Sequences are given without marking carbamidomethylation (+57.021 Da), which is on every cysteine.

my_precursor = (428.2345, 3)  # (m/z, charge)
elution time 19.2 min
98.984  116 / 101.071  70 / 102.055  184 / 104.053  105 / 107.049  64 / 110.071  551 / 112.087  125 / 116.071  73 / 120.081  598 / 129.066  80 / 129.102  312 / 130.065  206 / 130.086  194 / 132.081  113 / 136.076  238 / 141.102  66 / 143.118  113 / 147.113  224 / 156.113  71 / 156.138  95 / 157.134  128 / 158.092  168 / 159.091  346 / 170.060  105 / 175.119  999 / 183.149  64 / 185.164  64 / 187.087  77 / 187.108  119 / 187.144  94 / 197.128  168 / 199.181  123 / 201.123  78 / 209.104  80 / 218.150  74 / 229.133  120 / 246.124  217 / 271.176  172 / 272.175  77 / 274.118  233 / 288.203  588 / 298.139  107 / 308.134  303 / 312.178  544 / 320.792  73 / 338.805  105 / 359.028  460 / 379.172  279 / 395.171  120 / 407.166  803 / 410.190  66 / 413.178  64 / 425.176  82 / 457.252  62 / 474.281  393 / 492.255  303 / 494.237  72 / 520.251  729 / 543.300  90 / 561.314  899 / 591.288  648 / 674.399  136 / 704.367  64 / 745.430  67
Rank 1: ESAHLAISWLR, probability 99%
Elemental formula: C58H91N17O16; Calculated mass: 1281.6830 Da; Share of listed intensity explained: 55%; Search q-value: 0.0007; Organism: Mus musculus; Order not fixed by the main ion series: E1-H4
Fragment matches: a1 = 102.055, immonium H = 110.071, immonium R-NH3 = 112.087, y1-NH3 = 158.092, immonium W = 159.091, y1 = 175.119, internal-IS = 201.123, internal-AH = 209.104, y3-NH3^2 = 229.133, internal-SW-CO = 246.124, y2-NH3 = 271.176, internal-SW = 274.118, y2 = 288.203, b4-H2O = 407.166, b4 = 425.176, y3-NH3 = 457.252, y3 = 474.281, b5-H2O = 520.251, y4-H2O = 543.300, y4 = 561.314, b6-H2O = 591.288, y5 = 674.399, b7-H2O = 704.367, y6 = 745.430

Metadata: The biological source of the sample is Mus musculus. Sample details: strain: C57BL/6; material: liver; health: healthy adult male; extract: tryptic and Lys-C peptides. Protease: trypsin. Spectra were acquired on Q Exactive.